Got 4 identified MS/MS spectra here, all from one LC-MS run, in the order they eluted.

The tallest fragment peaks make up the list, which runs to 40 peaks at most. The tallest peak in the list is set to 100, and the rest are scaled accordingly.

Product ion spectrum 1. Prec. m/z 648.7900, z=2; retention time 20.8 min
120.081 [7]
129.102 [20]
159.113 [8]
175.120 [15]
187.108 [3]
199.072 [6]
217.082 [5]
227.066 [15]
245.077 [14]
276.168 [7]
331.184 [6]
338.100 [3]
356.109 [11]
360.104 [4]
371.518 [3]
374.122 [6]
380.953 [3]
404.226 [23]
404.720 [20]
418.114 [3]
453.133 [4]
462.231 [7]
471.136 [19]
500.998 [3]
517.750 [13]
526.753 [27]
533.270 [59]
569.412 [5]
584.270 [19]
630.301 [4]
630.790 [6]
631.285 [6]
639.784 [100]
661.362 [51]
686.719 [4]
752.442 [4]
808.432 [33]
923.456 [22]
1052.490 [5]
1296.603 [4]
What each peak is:
120.081 → immonium F
175.120 → y1
217.082 → a2
227.066 → b2-18
245.077 → b2
276.168 → y2
331.184 → y5^2+
356.109 → b3-18
360.104 → internal-DED
374.122 → b3
404.226 → y3
404.720 → y6^2+
462.231 → y7^2+
471.136 → b4-18
517.750 → y8-18^2+
526.753 → y8^2+
533.270 → y4
584.270 → y9^2+
639.784 → precursor-18^2+
661.362 → y5
808.432 → y6
923.456 → y7
1052.490 → y8
Proposed peptide: EDEDFKEQTR - 99%
Monoisotopic mass: 1295.5630 Da
Protein's organism: Homo sapiens

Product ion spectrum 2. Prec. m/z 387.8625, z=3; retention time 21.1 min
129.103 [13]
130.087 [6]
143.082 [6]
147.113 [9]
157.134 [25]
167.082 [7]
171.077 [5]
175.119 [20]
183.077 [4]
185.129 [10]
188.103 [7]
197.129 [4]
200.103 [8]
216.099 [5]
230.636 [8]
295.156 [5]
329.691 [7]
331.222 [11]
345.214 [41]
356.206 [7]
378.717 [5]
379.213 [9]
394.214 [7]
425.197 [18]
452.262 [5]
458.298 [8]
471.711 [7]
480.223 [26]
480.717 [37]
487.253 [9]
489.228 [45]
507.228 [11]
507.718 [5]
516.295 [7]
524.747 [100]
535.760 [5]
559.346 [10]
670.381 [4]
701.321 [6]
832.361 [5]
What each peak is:
157.134 → a2
175.119 → y1
185.129 → b2
200.103 → internal-AQ
230.636 → y3^2+
295.156 → y4^2+
331.222 → y2
425.197 → y6^2+
480.223 → y7-18^2+
480.717 → y7-17^2+
489.228 → y7^2+
524.747 → y8^2+
701.321 → y5-17
832.361 → y6-17
Proposed peptide: LAQMEEERR - 99%
Monoisotopic mass: 1160.5608 Da
Protein's organism: Homo sapiens

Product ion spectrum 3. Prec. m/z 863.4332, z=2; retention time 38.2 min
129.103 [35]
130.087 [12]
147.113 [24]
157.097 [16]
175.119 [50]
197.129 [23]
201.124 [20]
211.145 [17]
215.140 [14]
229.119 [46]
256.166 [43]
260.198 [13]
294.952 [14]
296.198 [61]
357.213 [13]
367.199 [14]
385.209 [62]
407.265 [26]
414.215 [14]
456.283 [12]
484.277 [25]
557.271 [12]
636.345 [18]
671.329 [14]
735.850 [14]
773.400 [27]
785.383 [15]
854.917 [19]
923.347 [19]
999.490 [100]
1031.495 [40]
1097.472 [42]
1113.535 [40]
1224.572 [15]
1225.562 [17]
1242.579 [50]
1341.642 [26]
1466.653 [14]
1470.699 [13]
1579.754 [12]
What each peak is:
129.103 → a2
130.087 → y1-17
147.113 → y1
157.097 → b2
201.124 → internal-VE-28
229.119 → internal-VE
256.166 → b3
260.198 → y2
357.213 → a4
367.199 → b4-18
385.209 → b4
407.265 → y3
456.283 → a5
484.277 → b5
557.271 → y9^2+
636.345 → y5
671.329 → y11^2+
735.850 → y12^2+
773.400 → y6
785.383 → y13^2+
854.917 → precursor-17^2+
999.490 → y8
1113.535 → y9
1224.572 → y10-18
1225.562 → y10-17
1242.579 → y10
1341.642 → y11
1466.653 → b13
1470.699 → y12
1579.754 → b14
Proposed peptide: GVVEVENPEHNDFLK - 99%
Monoisotopic mass: 1724.8370 Da
Protein's organism: Homo sapiens

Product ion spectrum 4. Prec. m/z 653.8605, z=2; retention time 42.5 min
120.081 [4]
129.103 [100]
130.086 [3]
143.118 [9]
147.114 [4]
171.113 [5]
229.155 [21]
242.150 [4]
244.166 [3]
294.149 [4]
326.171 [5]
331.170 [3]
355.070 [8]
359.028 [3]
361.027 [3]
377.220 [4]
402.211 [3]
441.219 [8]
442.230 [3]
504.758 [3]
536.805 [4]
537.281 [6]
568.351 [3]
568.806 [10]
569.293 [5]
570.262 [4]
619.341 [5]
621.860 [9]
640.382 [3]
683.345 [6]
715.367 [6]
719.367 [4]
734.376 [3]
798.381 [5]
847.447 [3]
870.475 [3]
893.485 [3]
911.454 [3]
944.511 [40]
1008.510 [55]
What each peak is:
120.081 → immonium F
129.103 → y1-18
130.086 → y1-17
143.118 → a2
147.114 → y1
171.113 → b2
294.149 → y2
326.171 → internal-PLD
377.220 → y3-64
441.219 → y3
504.758 → y8^2+
536.805 → y9-64^2+
568.806 → y9^2+
570.262 → y4
621.860 → precursor-64^2+
683.345 → y5
715.367 → internal-PLDIEF
734.376 → y6-64
798.381 → y6
911.454 → y7
944.511 → y8-64
1008.510 → y8
Proposed peptide: GLKPLDIEFM[+15.9949]K - 99%
Monoisotopic mass: 1305.7003 Da
Protein's organism: Homo sapiens

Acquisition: The sample was prepared from Homo sapiens. The peptide ions were fragmented by HCD.